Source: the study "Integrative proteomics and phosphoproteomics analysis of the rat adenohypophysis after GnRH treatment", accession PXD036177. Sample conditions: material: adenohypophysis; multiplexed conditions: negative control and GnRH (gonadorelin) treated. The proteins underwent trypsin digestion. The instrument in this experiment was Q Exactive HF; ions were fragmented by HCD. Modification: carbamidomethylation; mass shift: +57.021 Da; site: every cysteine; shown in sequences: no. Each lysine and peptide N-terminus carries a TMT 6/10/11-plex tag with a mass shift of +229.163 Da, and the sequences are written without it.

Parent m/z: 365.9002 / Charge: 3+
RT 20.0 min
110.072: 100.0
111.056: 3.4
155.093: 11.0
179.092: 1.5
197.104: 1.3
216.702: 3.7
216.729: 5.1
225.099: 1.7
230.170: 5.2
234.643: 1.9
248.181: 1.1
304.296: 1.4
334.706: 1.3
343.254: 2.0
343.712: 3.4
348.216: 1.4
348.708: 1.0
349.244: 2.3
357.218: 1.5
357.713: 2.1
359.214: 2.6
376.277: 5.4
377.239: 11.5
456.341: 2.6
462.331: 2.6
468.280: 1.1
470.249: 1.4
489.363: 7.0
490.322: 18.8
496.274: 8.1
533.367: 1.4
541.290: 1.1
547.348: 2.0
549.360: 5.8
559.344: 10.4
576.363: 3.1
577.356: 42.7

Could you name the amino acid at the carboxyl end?
The residue is arginine (R).

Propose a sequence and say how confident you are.
1) LLVASHAR [95%]

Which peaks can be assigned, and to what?
110.072 imm(H)
230.170 tag ion
343.254 b1
456.341 b2
470.249 y4
541.290 y5

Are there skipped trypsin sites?
Zero missed sites.

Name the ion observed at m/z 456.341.
The ion at m/z 456.341 is b2, corresponding to the first 2 residues (LL), charge 1+.

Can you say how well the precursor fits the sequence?
We calculate m/z 365.8994, so the error is +2.2 ppm.

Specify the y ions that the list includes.
y4 and y5.